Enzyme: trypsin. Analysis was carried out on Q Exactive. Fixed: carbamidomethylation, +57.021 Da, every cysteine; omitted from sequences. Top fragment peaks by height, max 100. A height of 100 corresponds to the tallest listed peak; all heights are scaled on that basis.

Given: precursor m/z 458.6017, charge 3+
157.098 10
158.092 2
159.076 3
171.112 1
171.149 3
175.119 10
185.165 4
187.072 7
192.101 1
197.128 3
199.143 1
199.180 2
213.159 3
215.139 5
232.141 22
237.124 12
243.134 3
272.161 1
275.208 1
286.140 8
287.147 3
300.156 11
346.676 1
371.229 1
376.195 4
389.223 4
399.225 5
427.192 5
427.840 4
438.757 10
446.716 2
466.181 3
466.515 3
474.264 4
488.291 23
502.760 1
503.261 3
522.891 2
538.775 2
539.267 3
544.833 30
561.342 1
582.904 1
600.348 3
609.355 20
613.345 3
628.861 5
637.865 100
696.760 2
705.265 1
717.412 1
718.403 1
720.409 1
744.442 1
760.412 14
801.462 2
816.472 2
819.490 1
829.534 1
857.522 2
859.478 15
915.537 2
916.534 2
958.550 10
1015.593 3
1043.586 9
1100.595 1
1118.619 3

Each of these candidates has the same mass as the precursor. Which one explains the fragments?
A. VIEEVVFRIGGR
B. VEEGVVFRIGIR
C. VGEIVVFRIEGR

C.

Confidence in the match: 99%
Annotation:
637.865  y11(2+)
544.833  y9(2+)
488.291  y8(2+)
232.141  y2
609.355  y10(2+)
859.478  y7-NH3
760.412  y6-NH3
300.156  int(GEI)
958.550  y8-NH3
175.119  y1
157.098  b2
438.757  y7(2+)
286.140  b3
187.072  int(GE)
215.139  int(EI-CO)
399.225  b4
628.861  y11-H2O(2+)
389.223  y6(2+)
185.165  int(IV-CO)
474.264  y4
171.149  int(VV-CO)
213.159  int(IV)
243.134  int(EI)
600.348  b11(2+)
613.345  y5-NH3
159.076  int(GE-CO)
158.092  y1-NH3
371.229  a4
199.143  int(VV)